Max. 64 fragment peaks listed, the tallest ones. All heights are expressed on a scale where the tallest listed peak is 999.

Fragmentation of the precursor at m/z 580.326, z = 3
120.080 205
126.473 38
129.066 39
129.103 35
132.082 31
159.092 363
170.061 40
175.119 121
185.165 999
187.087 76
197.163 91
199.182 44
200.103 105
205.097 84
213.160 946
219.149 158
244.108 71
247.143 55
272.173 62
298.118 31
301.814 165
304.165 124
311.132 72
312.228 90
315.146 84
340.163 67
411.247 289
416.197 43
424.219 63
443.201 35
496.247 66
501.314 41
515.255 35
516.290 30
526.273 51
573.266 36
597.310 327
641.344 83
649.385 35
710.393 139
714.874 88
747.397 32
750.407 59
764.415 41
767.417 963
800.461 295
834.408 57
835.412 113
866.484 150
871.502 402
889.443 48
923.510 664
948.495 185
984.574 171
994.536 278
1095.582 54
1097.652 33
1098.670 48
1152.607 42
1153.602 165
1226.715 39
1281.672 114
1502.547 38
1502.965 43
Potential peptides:
- LVVFGAGTAGVGIADHVR, probability 99%
Formula: C78H127N23O22 | Matched intensity: 60% | Bonds covered: 13 of 17 | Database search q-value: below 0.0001
Labelled peaks: 120.080 imm. F, 129.066 internal GA, 175.119 y1, 185.165 a2, 205.097 internal FG, 213.160 b2, 219.149 internal VF-CO, 247.143 internal VF, 304.165 internal VFG, 312.228 b3, 411.247 y3, 526.273 y4, 597.310 y5, 710.393 y6, 767.417 y7, 866.484 y8, 923.510 y9, 994.536 y10, 1095.582 y11, 1152.607 y12

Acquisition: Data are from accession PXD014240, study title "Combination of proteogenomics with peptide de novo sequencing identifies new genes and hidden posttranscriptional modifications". The sample was prepared from Sordaria macrospora. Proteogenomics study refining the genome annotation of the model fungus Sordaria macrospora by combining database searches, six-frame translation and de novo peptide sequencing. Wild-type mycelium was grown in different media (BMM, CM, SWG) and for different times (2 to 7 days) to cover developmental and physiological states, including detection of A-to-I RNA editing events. The enzyme used for digestion was trypsin.